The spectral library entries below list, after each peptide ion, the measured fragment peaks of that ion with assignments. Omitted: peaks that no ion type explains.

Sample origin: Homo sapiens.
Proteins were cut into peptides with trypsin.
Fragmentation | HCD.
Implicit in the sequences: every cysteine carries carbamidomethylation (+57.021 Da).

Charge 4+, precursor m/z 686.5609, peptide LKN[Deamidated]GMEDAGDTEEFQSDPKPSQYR
{102.055, 18.48%} [immonium E]
{120.081, 14.61%} [immonium F]
{136.076, 45.85%} [immonium Y]
{175.119, 7.79%} [y1]
{187.071, 9.38%} [internal DA]
{217.081, 8.07%} [internal DT]
{226.155, 23.06%} [internal PK]
{231.097, 11.11%} [internal TE]
{242.186, 13.98%} [b2]
{244.093, 8.54%} [internal DAG]
{276.132, 8.25%} [internal FQ]
{395.176, 9.59%} [b7++]
{438.239, 53.22%} [y7++]
{478.194, 9.44%} [internal FQSD]
{516.719, 7.78%} [b10++]
{517.220, 8.30%} [b10++ isotope]
{539.270, 11.33%} [y9++]
{603.303, 16.17%} [y10++]
{650.327, 75.73%} [y5]
{674.317, 9.16%} [b6]
{676.834, 54.00%} [y11++]
{741.354, 54.98%} [y12++]
{771.335, 7.34%} [b7-H2O]
{789.344, 24.72%} [b7]
{796.868, 9.03%} [y13-H2O++]
{805.875, 42.63%} [y13++]
{856.400, 33.01%} [y14++]
{860.383, 13.64%} [b8]
{875.472, 100.00%} [y7]
{913.916, 15.39%} [y15++]
{917.396, 10.71%} [b9]
{933.421, 14.75%} [y16-H2O++]
{942.424, 30.35%} [y16++]
{1032.432, 16.39%} [b10]
{1077.532, 7.82%} [y9]
Confidence: 0.99

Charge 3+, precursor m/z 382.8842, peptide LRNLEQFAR
{84.045, 40.87%} [immonium E-H2O]
{86.097, 100.00%} [immonium L/I]
{87.056, 1.80%} [immonium N]
{101.071, 14.31%} [immonium Q]
{102.055, 31.98%} [immonium E]
{120.081, 26.27%} [immonium F]
{158.092, 6.16%} [y1-NH3]
{175.119, 34.89%} [y1]
{197.116, 1.68%} [y3++]
{229.129, 4.97%} [y2-NH3]
{246.155, 23.55%} [y2]
{253.165, 5.91%} [b2-NH3]
{270.192, 7.10%} [b2]
{356.241, 4.74%} [a3]
{367.209, 4.52%} [b3-NH3]
{393.224, 22.72%} [y3]
{469.323, 11.38%} [a4]
{497.321, 19.19%} [b4]
{503.276, 4.33%} [y4-H2O]
{504.256, 10.17%} [y4-NH3]
{513.276, 1.91%} [internal RNLE]
{521.284, 18.31%} [y4]
{626.367, 10.42%} [b5]
Confidence: 0.99

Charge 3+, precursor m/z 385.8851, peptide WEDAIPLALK
{129.102, 26.12%} [y1-H2O]
{130.086, 15.91%} [y1-NH3]
{147.112, 41.16%} [y1]
{157.134, 6.11%} [internal AI-CO]
{159.091, 100.00%} [immonium W]
{183.149, 44.56%} [internal IP-CO]
{185.128, 6.37%} [internal AI]
{211.144, 34.94%} [internal IP]
{260.195, 9.22%} [y2]
{271.188, 39.53%} [y5++]
{282.181, 75.10%} [internal AIP]
{316.130, 18.03%} [b2]
{331.233, 48.12%} [y3]
{395.264, 10.55%} [internal AIPL]
{431.155, 49.85%} [b3]
{444.320, 32.08%} [y4]
{474.199, 7.78%} [a4]
{502.194, 32.45%} [b4]
{541.370, 74.85%} [y5]
Confidence: 0.99

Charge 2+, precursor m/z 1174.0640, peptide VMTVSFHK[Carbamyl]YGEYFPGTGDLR
{175.119, 12.21%} [y1]
{203.121, 5.46%} [a2]
{231.116, 7.30%} [b2]
{288.202, 100.00%} [y2]
{314.152, 12.24%} [b3-H2O]
{332.163, 11.49%} [b3]
{413.222, 6.46%} [b4-H2O]
{460.252, 6.16%} [y4]
{500.254, 5.44%} [b5-H2O]
{618.315, 5.92%} [y6]
{647.319, 5.85%} [b6-H2O]
{698.345, 5.56%} [y7-NH3]
{715.371, 82.87%} [y7]
{774.393, 10.82%} [a7]
{784.378, 4.84%} [b7-H2O]
{802.389, 20.77%} [b7]
{841.901, 5.77%} [y14++]
{842.398, 6.80%} [y14++ isotope]
{862.438, 21.59%} [y8]
{956.462, 8.53%} [b8-NH3]
{973.492, 12.85%} [b8]
{1025.502, 19.82%} [y9]
{1136.552, 10.01%} [b9]
{1154.544, 17.00%} [y10]
{1165.548, 38.00%} [prec-NH3++]
{1211.565, 45.34%} [y11]
{1322.619, 7.24%} [b11]
{1374.630, 68.58%} [y12]
{1485.691, 6.77%} [b12]
{1528.697, 9.88%} [y13-NH3]
{1545.729, 10.76%} [y13]
{1615.708, 4.92%} [b13-NH3]
{1632.753, 12.57%} [b13]
{1665.767, 10.97%} [y14-NH3]
{1682.785, 7.16%} [y14]
{2042.881, 4.91%} [b18-NH3]
Confidence: 0.99